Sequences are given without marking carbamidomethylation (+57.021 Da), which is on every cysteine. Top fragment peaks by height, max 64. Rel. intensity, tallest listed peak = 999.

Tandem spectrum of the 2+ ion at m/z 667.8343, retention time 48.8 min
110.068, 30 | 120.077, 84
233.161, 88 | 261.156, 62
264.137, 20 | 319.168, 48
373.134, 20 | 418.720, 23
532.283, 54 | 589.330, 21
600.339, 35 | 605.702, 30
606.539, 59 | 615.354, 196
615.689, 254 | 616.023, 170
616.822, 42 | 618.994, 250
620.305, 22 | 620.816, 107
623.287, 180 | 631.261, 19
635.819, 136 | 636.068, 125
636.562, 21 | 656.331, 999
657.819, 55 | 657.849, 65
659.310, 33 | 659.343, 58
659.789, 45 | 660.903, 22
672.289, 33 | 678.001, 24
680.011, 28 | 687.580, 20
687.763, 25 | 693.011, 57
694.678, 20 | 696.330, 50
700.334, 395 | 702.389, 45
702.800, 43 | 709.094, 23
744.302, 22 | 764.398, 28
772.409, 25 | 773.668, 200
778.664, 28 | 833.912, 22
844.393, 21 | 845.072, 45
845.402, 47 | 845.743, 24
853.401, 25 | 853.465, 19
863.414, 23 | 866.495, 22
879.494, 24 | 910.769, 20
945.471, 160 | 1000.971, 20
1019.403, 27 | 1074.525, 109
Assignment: FLEENGINVSGR
Chance of being right: 0.90
Modifications: none
Molecular formula: C57H91N17O20
Bonds covered: 5 of 11
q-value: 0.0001
Protein match: GTP cyclohydrolase-2 (ribA, A0A1N5TVU2)
Measured neutral mass: 1333.654 Da
Order not fixed by the main ion series: F1-L2, E4-N5, G6-I7, N8-V9, S10-R12
Fragment assignments:
233.161,a2
261.156,b2
319.168,y3
532.283,y5
672.289,b6-H2O
702.389,y7
945.471,y9
1074.525,y10

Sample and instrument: Taxon: Cuniculiplasma divulgatum. Protein digestion was performed with trypsin.